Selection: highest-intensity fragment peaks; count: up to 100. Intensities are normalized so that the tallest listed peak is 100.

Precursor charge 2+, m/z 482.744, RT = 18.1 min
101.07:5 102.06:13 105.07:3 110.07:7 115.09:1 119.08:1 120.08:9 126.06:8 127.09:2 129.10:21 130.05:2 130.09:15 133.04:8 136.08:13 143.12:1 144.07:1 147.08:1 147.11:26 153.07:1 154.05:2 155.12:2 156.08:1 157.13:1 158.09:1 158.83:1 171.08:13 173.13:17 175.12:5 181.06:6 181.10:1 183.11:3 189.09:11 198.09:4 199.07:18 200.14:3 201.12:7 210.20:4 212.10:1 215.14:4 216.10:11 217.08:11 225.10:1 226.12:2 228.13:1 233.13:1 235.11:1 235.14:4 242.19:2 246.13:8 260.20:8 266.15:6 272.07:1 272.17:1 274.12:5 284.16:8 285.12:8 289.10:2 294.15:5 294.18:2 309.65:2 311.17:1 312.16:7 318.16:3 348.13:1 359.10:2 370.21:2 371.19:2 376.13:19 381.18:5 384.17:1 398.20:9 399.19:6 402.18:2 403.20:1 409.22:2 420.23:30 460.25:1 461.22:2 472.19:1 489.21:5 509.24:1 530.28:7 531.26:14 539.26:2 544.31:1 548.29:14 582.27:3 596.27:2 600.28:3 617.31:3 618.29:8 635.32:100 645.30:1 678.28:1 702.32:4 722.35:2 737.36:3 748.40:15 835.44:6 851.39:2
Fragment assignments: 101.07 (imm Q), 102.06 (a1), 129.10 (y1-H2O), 130.09 (y1-NH3), 133.04 (imm C(cam)), 147.11 (y1), 173.13 (int SI-CO), 183.11 (int SI-H2O), 189.09 (a2), 198.09 (int SQ-H2O), 199.07 (b2-H2O), 201.12 (int SI), 216.10 (int SQ), 217.08 (b2), 242.19 (y2-H2O), 246.13 (int C[Carbamidomethyl]I-CO), 260.20 (y2), 274.12 (int C[Carbamidomethyl]I), 289.10 (int QC[Carbamidomethyl]), 309.65 (y5-NH3++), 312.16 (b3-H2O), 318.16 (y5++), 376.13 (int SQC[Carbamidomethyl]), 399.19 (b4-H2O), 402.18 (int QC[Carbamidomethyl]I), 403.20 (y3-NH3), 409.22 (y7-H2O++), 420.23 (y3), 489.21 (int ISQC[Carbamidomethyl]), 530.28 (y4-H2O), 531.26 (y4-NH3), 548.29 (y4), 617.31 (y5-H2O), 618.29 (y5-NH3), 635.32 (y5), 748.40 (y6), 835.44 (y7)
Candidates, best first:
1. ESISQC[Carbamidomethyl]IK, 0.99
Molecular formula: C39H69N11O15S; Theoretical neutral mass: 963.4695 Da; Matched intensity: 70%; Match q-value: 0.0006; Observed mass: 963.473 Da

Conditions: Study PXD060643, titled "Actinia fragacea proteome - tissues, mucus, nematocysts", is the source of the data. Material from Actinia fragacea was analysed. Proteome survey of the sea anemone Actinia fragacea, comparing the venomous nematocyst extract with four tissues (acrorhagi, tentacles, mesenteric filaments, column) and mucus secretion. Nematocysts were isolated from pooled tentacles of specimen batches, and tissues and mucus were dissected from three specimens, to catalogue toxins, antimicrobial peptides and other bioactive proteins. Experimental condition: extract: SDT buffer protein extract, trypsin digest. The proteins underwent trypsin digestion. Mass spectrometer Q Exactive HF, fragmentation HCD.